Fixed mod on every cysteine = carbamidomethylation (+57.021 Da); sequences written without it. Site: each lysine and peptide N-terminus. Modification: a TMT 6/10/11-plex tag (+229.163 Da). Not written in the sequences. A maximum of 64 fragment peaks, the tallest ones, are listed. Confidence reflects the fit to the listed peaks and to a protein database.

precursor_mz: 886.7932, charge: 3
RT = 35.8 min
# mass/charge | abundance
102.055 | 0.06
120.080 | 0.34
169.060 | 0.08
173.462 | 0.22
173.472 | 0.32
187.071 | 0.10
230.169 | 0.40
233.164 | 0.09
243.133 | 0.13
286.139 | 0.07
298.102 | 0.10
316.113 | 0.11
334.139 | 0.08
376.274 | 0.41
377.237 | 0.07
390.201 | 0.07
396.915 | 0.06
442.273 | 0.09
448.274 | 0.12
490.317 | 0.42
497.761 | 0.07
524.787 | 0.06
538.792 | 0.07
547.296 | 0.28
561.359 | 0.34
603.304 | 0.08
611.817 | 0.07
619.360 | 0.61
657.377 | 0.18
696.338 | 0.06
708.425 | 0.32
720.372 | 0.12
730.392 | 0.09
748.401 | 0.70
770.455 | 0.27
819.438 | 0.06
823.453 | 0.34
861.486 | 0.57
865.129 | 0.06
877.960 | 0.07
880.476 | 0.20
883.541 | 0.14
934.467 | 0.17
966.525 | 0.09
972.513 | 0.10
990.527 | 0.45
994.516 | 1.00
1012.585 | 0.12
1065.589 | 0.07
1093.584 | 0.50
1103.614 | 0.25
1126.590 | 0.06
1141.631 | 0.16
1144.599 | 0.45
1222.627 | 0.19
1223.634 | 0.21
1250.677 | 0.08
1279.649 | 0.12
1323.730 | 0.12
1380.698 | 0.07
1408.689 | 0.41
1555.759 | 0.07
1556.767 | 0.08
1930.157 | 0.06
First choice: FALFDGNVEGEFLELEENK (prob. 99%)
Mods: only the fixed ones
Molecular formula: C116[13C]8H186N24[15N]2O38
Precursor mass error: -2.0 ppm
Share of listed intensity explained: 73%
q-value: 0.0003
Protein: Putative chaperone binding protein (CTHT_0043630, G0S8W2)
Residues: 242-260
Protein's organism: Chaetomium thermophilum
Neutral mass: 2657.358 Da
Residues the ladder does not order: none
What each peak is: y1+ +K at 376.274 | y2+ +N at 490.317 | y3+ +E at 619.360 | y4+ +E at 748.401 | y5+ +L at 861.486 | y6+ +E at 990.527 | y7+ +L at 1103.614 | y8+ +F at 1250.677 | b1+ +F at 377.237 | b2+ +A at 448.274 | b3+ +L at 561.359 | b4+ +F at 708.425 | b5+ +D at 823.453 | b6+ +G at 880.476 | b7+ +N at 994.516 | b8+ +V at 1093.584 | b9+ +E at 1222.627 | b10+ +G at 1279.649 | b11+ +E at 1408.689 | b12+ +F at 1555.759 | y4-H2O+ at 730.392 | y6-H2O+ at 972.513 | a7+ at 966.525 | a8+ at 1065.589 | a11+ at 1380.698 | int EG-H2O at 169.060 | int EG at 187.071 | int LE at 243.133 | int VEG at 286.139 | int EGE-H2O at 298.102 | int EGE at 316.113 | int GEF at 334.139 | int EFL at 390.201 | E immonium at 102.055 | F immonium at 120.080 | whole tag at 230.169 | b9+ M+1 at 1223.634 | b12+ M+1 at 1556.767

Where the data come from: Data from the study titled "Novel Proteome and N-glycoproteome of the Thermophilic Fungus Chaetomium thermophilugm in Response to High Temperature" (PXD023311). The sample material stems from Thermochaetoides thermophila. Conditions of this sample: strain: CGMCC 3.17990; material: mycelium; medium: CCM medium; time: 3 days growth; temperature: 30, 50 and 55 °C mixed in one TMT set; fraction: 8. The digest was prepared with trypsin. Instrument used: Q Exactive Plus. Fragmentation used: HCD.